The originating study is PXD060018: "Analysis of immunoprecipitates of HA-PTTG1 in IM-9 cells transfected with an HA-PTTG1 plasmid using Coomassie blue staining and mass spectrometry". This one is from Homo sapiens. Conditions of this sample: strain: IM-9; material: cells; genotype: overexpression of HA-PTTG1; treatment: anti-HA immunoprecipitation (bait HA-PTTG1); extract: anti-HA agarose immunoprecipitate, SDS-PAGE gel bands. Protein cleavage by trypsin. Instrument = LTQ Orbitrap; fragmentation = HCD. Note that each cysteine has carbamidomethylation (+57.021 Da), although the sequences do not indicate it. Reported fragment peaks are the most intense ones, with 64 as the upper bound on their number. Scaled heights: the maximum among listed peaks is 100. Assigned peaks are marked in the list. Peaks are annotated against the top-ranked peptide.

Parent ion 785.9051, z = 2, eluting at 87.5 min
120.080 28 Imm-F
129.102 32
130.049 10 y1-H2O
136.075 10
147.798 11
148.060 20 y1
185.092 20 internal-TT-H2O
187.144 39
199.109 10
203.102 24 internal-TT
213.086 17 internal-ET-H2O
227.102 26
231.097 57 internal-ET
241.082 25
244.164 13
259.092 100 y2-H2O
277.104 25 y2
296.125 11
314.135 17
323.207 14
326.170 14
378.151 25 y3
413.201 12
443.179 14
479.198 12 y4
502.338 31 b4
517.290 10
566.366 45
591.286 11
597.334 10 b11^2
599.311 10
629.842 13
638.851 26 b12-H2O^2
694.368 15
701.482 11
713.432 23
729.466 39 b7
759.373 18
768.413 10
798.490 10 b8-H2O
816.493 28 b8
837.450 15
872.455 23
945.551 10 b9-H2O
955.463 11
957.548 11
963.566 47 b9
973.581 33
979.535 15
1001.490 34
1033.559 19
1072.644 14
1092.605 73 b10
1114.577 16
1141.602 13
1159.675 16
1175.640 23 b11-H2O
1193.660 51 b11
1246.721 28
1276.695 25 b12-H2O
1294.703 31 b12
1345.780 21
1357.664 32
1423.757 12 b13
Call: KLFIGGLSFETTEE, very high, 99%
Chemical formula: C72H111N15O24
Theoretical neutral mass: 1569.7926 Da
Mass error: +1.9 ppm
Intensity explained: 51%
Observed mass: 1569.796 Da
Order not fixed by the main ion series: K1-I4, G5-L7